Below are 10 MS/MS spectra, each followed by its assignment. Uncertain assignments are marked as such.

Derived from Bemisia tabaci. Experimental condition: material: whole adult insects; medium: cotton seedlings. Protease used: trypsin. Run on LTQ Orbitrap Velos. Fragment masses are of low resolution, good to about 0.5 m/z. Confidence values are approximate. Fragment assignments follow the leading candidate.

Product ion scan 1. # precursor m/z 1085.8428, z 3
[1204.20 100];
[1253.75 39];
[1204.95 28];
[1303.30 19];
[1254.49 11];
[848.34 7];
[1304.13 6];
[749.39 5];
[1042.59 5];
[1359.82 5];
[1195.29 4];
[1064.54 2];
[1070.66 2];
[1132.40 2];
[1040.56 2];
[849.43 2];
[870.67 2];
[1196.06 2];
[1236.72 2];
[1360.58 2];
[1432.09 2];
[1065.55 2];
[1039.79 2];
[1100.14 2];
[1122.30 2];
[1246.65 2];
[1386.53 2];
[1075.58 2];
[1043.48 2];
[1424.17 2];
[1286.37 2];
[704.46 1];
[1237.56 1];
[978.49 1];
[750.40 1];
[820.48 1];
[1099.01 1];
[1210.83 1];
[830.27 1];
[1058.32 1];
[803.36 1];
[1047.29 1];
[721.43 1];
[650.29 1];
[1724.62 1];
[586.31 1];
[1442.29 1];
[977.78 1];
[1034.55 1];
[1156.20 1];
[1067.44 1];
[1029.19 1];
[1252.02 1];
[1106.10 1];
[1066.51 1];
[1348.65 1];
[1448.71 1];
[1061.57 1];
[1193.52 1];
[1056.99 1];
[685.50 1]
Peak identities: y18^2+ 1042.59 | y21^2+ 1204.20 | y22^2+ 1253.75 | y23^2+ 1303.30 | y24^2+ 1359.82 | b7 848.34 | y21-H2O^2+ 1195.29 | b9-H2O 1040.56 | b7 13C 849.43
What it could be:
1. YDEELVVPIIENTPFEEDLKDSMAQAMK via the M+1 peak (85%)
Mods: none
Elemental formula: C143H224N32O50S2
Share of listed intensity explained: 60%
Protein's organism: Bemisia tabaci
Stretches of unproven order: Y1-E4, P8-I10, E11-K28

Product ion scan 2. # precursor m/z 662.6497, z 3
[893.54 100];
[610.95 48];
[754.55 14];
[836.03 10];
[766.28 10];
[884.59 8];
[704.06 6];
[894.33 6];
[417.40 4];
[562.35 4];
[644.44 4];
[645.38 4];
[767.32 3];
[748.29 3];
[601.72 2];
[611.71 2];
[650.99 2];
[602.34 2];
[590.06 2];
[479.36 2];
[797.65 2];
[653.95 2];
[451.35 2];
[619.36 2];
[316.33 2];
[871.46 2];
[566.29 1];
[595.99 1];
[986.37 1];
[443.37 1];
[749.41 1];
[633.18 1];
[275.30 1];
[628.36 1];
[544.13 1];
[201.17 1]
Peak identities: y11^2+ 610.95 | y13^2+ 704.06 | y14^2+ 754.55 | y15^2+ 836.03 | y16^2+ 893.54 | b7 766.28 | y16-H2O^2+ 884.59 | b7-H2O 748.29 | b7-H2O 13C 749.41 | b7 13C 767.32
What it could be:
1. TVDYTADPHN(+0.98)GFNAVVHK (95%)
Mods: deamidation on N10
Elemental formula: C88H128N24O29
Share of listed intensity explained: 78%
Stretches of unproven order: T1-V2, A6-D7, P8-K18

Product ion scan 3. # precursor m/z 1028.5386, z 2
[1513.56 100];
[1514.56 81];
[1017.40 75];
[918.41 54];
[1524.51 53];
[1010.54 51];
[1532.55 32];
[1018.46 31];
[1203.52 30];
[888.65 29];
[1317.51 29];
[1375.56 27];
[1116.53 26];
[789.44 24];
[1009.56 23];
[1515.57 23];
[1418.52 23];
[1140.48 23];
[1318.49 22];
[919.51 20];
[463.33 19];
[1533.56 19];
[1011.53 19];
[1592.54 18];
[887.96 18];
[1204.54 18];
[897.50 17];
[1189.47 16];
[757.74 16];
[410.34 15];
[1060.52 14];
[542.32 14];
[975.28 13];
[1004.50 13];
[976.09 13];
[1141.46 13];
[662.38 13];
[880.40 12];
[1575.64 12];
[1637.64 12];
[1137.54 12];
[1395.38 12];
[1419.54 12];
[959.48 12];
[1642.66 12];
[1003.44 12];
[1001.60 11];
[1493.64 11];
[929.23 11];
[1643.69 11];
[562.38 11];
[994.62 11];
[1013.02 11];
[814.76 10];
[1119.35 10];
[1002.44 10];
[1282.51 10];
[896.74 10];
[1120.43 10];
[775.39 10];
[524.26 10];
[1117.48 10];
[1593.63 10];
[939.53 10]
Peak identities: y4 463.33 | y5 562.38 | y7 789.44 | y8 918.41 | y9 1017.40 | y10 1116.53 | y11 1203.52 | y12 1317.51 | y13 1418.52 | y14 1532.55 | b8 939.53 | b10 1137.54 | b13 1493.64 | b14 1592.54 | b10-H2O 1119.35 | b14-NH3 1575.64 | y8 13C 919.51 | y9 13C 1018.46 | y10 13C 1117.48 | y11 13C 1204.54 | y12 13C 1318.49 | y13 13C 1419.54 | y14 13C 1533.56 | b14 13C 1593.63
What it could be:
1. VYFINTNSVVENLVNMAK via the M+1 peak (99%)
Mods: none
Elemental formula: C92H147N23O28S
Share of listed intensity explained: 40%
Protein's organism: Bemisia tabaci
Stretches of unproven order: V1-I4, N12-L13, N15-K18

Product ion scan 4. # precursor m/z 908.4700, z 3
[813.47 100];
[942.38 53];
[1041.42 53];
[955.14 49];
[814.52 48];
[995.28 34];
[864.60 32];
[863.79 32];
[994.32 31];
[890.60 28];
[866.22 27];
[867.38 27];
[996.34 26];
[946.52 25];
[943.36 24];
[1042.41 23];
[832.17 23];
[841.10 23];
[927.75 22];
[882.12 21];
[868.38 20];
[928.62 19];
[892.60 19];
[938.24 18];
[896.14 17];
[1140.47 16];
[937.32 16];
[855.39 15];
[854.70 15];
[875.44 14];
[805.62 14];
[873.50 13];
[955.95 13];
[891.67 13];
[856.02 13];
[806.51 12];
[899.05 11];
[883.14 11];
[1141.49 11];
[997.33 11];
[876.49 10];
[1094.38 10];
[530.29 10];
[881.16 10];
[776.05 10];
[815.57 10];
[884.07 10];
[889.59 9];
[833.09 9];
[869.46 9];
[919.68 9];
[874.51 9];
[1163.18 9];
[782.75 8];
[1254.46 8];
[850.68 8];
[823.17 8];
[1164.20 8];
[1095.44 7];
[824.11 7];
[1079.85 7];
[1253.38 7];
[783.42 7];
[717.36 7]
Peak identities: y6 530.29 | y9 813.47 | y10 942.38 | y11 1041.42 | y12 1140.47 | y13 1253.38 | b8 875.44 | b16^2+ 841.10 | b17^2+ 890.60 | b18^2+ 955.14 | y9 13C 814.52 | y10 13C 943.36 | y11 13C 1042.41 | y12 13C 1141.49
What it could be:
1. AIDKLNGYSFNGSTLVVEPSVGSGGPR via the M+2 peak (80%)
2. AIDKLNGYSFN(+0.98)GSTLVVEPSVGSGGPR via the M+1 peak (5%)

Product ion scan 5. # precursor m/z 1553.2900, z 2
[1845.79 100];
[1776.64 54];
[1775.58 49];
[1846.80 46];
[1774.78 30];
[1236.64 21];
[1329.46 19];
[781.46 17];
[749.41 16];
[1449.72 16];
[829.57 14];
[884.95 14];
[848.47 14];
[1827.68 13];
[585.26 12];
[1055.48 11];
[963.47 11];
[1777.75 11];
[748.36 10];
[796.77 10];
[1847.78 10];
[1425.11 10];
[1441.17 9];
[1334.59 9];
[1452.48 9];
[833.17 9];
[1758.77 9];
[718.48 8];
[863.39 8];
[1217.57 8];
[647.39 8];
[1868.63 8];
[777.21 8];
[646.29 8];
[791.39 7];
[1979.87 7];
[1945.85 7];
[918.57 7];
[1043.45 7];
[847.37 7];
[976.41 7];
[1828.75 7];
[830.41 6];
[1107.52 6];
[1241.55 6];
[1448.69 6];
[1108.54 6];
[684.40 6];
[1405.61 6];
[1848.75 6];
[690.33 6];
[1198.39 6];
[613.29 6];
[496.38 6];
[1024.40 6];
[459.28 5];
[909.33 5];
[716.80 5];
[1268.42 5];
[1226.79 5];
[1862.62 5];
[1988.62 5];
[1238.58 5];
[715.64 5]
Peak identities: y4 459.28 | y6 647.39 | y7 748.36 | y8 863.39 | y9 976.41 | y10 1107.52 | y13 1448.69 | y16 1775.58 | y17 1846.80 | y18 1945.85 | y28^2+ 1452.48 | b8 847.37 | b14 1329.46 | y16-NH3 1758.77 | y20-H2O^2+ 1043.45 | b8-H2O 829.57 | b11-NH3 1055.48 | b13-NH3 1241.55 | b20-H2O 1979.87 | y11 or y24^2+ 1236.64 | b8-H2O 13C 830.41 | y16 13C 1776.64 | y17 13C 1847.78
What it could be:
1. LSGIIC(+45.99)TIGPASVAPETLVQ(+0.98)MIDTGMNVAR via the M+1 peak (80%)
2. LSGIIC(+45.99)TIGPASVAPETLVQMIDTGMNVAR via the M+2 peak (10%)

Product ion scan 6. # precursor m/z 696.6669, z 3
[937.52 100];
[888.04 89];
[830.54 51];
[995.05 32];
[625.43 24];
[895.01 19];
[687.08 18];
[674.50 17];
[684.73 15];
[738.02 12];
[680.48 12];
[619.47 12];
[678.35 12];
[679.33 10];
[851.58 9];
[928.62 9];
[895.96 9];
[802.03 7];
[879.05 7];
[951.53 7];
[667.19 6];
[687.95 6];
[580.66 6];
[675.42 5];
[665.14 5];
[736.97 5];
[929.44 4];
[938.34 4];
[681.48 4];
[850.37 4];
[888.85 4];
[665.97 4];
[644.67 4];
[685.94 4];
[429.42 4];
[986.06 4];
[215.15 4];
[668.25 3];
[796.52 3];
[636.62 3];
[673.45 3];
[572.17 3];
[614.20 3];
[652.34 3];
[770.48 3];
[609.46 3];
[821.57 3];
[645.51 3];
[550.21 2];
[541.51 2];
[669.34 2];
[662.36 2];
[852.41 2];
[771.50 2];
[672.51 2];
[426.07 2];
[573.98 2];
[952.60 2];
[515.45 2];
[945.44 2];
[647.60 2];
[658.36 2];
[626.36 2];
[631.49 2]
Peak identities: nothing assigned
What it could be: no reliable match

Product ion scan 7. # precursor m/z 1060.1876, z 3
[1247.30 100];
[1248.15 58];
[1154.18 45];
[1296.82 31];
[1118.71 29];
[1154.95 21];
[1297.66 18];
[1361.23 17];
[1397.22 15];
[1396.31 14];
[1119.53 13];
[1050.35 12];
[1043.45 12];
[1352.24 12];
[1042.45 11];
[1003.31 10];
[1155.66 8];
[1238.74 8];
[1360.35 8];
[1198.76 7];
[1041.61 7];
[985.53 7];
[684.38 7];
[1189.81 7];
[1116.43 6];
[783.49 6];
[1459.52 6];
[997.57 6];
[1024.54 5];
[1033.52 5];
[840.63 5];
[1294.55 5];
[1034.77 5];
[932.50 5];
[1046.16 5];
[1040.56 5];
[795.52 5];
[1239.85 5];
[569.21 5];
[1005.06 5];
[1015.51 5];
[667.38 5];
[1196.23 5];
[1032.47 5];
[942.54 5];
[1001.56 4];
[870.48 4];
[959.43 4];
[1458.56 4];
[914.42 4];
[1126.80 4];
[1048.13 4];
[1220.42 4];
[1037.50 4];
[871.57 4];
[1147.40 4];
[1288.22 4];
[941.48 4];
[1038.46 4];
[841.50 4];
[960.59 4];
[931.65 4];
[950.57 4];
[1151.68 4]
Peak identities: y8 914.42 | y9 985.53 | y10 1116.43 | y15^2+ 840.63 | y20^2+ 1118.71 | y21^2+ 1154.18 | y22^2+ 1247.30 | y23^2+ 1296.82 | y25^2+ 1396.31 | b7 684.38 | b8 870.48 | b9 941.48 | b10-H2O 1037.50
What it could be:
1. GISQAQVWANNSQLVIDHVMAGSFETAFR via the M+2 peak (60%)
2. GISQAQVWANNSQ(+0.98)LVIDHVMAGSFETAFR via the M+1 peak (15%)
3. GISQAQVWANN(+0.98)SQLVIDHVMAGSFETAFR via the M+1 peak (5%)
Protein's organism: Bemisia tabaci

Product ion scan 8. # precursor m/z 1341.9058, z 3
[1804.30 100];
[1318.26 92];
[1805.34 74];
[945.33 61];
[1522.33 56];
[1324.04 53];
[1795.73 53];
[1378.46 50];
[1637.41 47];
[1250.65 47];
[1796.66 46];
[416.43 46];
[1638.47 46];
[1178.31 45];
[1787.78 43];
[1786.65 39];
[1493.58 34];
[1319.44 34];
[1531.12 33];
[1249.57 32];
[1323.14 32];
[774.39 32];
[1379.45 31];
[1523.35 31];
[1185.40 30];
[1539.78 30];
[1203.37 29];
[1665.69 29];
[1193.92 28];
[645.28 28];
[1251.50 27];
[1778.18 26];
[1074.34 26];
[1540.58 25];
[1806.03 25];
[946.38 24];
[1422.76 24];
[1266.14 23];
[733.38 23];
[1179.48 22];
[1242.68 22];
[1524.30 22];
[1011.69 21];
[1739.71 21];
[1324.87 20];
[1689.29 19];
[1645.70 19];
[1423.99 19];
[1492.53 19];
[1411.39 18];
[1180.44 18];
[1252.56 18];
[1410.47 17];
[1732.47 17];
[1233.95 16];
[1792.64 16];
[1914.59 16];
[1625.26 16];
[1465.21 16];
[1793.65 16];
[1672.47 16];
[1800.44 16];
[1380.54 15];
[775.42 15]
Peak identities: y6 645.28 | y7 774.39 | y9 945.33 | y10 1074.34 | y11 1203.37 | y12 1318.26 | y13 1465.21 | y14 1522.33 | y15 1637.41 | y16 1800.44 | y17 1914.59 | y23^2+ 1266.14 | y24^2+ 1323.14 | y26^2+ 1422.76 | y30^2+ 1645.70 | b10 1178.31 | b11 1249.57 | b12 1378.46 | b13 1492.53 | b16 1792.64 | b18^2+ 1011.69 | b21^2+ 1193.92 | b22^2+ 1250.65 | b25^2+ 1410.47 | b27^2+ 1539.78 | b29^2+ 1625.26 | b32^2+ 1804.30 | b6 or y13^2+ 733.38 | y9 13C 946.38 | b10 13C 1179.48 | y12 13C 1319.44 | b12 13C 1379.45 | y14 13C 1523.35 | y15 13C 1638.47 | b16 13C 1793.65
What it could be:
1. IQHLQISENDAENGDQNDSNYDGFDEEGNETQPGSR via the M+1 peak (95%)
Mods: none
Elemental formula: C162H240N50O71
Share of listed intensity explained: 58%
Protein's organism: Bemisia tabaci
Stretches of unproven order: I1-I6, S7-D10, G14-Q16, N17-D18, G28-N29, T31-Q32, P33-R36

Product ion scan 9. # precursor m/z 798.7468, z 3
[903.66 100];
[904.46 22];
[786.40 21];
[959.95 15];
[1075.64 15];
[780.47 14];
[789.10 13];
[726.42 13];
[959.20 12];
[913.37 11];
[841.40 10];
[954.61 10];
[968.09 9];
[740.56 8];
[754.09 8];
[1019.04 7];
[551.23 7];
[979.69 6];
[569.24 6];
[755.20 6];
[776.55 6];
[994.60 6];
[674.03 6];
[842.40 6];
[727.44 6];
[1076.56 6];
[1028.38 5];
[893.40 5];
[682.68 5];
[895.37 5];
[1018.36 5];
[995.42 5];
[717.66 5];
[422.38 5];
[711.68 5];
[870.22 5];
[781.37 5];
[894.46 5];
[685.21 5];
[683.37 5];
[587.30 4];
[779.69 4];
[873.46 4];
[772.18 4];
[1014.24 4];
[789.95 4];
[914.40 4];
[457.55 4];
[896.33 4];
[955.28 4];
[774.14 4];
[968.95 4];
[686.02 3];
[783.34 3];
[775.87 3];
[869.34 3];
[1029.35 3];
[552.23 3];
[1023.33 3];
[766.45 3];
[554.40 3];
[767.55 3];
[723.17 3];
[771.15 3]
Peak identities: y8 913.37 | y16^2+ 903.66 | y17^2+ 968.09 | y19^2+ 1075.64 | b5 587.30 | b13^2+ 740.56 | y17-H2O^2+ 959.20 | b14^2+ or y14-H2O^2+ 789.10 | y8 13C 914.40
What it could be:
1. EINTEPNSRPIIDPDVNPLMK via the M+2 peak (90%)
Mods: none
Elemental formula: C103H170N28O35S
Share of listed intensity explained: 35%
Protein's organism: Bemisia tabaci
Stretches of unproven order: E1-I2, N3-T4, P6-D13, P14-K21

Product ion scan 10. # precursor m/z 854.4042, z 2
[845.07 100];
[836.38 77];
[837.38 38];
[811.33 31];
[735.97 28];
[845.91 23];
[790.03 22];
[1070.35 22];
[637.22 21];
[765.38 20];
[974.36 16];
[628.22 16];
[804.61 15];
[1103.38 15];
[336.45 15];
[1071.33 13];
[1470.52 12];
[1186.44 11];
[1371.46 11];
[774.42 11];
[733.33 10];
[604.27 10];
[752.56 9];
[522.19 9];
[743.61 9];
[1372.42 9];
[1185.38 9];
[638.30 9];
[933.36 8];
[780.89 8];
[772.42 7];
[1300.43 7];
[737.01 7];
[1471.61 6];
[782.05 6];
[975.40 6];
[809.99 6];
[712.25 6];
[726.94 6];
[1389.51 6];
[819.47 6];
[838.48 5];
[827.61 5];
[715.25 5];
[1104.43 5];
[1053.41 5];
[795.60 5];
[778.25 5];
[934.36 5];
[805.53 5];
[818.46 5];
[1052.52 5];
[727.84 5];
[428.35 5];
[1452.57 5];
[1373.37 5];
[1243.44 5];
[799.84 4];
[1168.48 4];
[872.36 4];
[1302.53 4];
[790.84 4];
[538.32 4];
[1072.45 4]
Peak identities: y6 604.27 | y7 733.33 | y9 933.36 | y10 1070.35 | y11 1185.38 | y12 1300.43 | y13 1371.46 | y14 1470.52 | y14^2+ 735.97 | y15^2+ 804.61 | b5 522.19 | b6 637.22 | b7 774.42 | b9 974.36 | b10 1103.38 | b13 1389.51 | b14^2+ 752.56 | y7-H2O 715.25 | y10-H2O 1052.52 | y10-NH3 1053.41 | y11-NH3 1168.48 | y14-H2O 1452.57 | b12-H2O 1243.44 | parent-H2O^2+ 845.07 | b6 13C 638.30 | y9 13C 934.36 | b9 13C 975.40 | y10 13C 1071.33 | b10 13C 1104.43 | y13 13C 1372.42 | y14 13C 1471.61
What it could be:
1. VHVADDHAEEGTKNGK via the M+1 peak (99%)
Mods: none
Elemental formula: C70H111N23O27
Share of listed intensity explained: 51%
Protein's organism: Bemisia tabaci
Stretches of unproven order: A8-E9, G11-K13, G15-K16